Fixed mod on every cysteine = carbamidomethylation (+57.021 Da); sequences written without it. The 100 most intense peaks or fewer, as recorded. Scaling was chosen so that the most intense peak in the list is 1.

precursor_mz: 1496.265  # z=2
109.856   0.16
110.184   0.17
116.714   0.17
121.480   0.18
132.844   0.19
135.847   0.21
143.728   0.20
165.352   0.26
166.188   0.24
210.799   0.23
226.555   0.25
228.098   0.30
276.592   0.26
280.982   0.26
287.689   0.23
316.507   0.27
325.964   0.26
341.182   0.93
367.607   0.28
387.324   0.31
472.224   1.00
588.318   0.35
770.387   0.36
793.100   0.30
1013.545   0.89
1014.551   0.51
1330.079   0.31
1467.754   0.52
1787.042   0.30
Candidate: [Delta:H(2)C(2)]-SNLMLQGVIDNANKPIEDPTVQFFFK
Confidence: 40%
Alternative assignments: none of these, probability 60%
Identified fragments: b2+ at 228.098 | b3+ at 341.182 | b4+ at 472.224 | y4+ at 588.318 | b7+ at 770.387 | y8+ at 1013.545 | y8+ 13C at 1014.551 | y12+ at 1467.754

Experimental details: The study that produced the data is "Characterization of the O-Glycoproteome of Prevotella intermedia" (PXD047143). The material is from Prevotella intermedia ATCC 25611 = DSM 20706. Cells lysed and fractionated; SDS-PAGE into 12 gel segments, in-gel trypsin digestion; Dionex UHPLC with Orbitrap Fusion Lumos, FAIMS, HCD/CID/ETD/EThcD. Experimental condition: strain: ATCC 25611. Enzymatic digestion was performed using trypsin. Data acquired on Orbitrap Fusion Lumos.